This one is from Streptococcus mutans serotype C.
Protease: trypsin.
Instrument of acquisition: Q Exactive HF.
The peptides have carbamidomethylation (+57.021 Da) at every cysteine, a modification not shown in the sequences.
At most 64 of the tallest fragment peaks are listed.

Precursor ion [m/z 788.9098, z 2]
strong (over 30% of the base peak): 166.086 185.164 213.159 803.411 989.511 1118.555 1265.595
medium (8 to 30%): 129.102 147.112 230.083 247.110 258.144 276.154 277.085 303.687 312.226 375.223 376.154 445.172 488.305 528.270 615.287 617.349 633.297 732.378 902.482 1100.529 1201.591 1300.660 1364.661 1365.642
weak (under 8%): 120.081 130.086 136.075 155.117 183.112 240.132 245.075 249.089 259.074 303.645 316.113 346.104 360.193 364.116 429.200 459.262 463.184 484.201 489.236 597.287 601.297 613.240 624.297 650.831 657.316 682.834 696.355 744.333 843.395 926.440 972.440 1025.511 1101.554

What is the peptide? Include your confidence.
VLVM(ox)ESVADELVEK [99%]

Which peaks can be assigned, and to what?
mz,ion
129.10,y1-H2O
130.09,y1-NH3
147.11,y1
185.16,a2
213.16,b2
245.08,int(DE)
247.11,int(VM(ox))
249.09,int(M(ox)E-CO)
258.14,y2-H2O
259.07,int(M(ox)E-H2O)
276.15,y2
277.09,int(M(ox)E)
312.23,b3
316.11,int(ADE)
346.10,int(M(ox)ES-H2O)
360.19,int(LVM(ox))
364.12,int(M(ox)ES)
375.22,y3
376.15,int(VM(ox)E)
429.20,int(ADEL)
459.26,b4
463.18,int(VM(ox)ES)
488.31,y4
489.24,int(LVM(ox)E)
601.30,y11-CH4SO^2+
617.35,y5
624.30,y11-H2O^2+
633.30,y11^2+
650.83,y12-CH4SO^2+
682.83,y12^2+
732.38,y6
803.41,y7
902.48,y8
989.51,y9
1025.51,b10-CH4SO
1100.53,y10-H2O
1118.56,y10
1201.59,y11-CH4SO
1265.60,y11
1300.66,y12-CH4SO
1364.66,y12